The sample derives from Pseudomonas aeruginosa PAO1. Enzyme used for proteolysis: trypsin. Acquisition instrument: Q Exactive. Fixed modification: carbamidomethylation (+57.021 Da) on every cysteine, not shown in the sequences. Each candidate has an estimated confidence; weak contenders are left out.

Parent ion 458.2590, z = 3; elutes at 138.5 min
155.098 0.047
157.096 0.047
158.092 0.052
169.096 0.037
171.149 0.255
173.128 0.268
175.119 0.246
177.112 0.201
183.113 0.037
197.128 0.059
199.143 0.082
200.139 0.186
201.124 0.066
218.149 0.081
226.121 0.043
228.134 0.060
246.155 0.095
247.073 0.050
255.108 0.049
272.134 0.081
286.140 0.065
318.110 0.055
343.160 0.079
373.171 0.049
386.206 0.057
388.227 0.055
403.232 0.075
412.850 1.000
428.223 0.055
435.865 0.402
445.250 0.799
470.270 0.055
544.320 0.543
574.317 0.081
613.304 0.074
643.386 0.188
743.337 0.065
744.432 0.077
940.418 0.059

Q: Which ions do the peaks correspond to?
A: 175.119 is y1 +R | 388.227 is y3 +VN | 445.250 is y4 +G | 544.320 is y5 +V | 643.386 is y6 +V | 744.432 is y7 +T | 199.143 is b2 +VV | 158.092 is y1-NH3 | 272.134 is y2-NH3 | 428.223 is y4-NH3 | 171.149 is a2 | 157.096 is internal VG | 173.128 is internal TV-CO | 183.113 is internal TV-H2O | 201.124 is internal TV | 247.073 is internal DM | 286.140 is internal VAD | 318.110 is internal ADM

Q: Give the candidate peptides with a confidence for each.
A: VVADMLTVVGVNR
Match probability: 0.99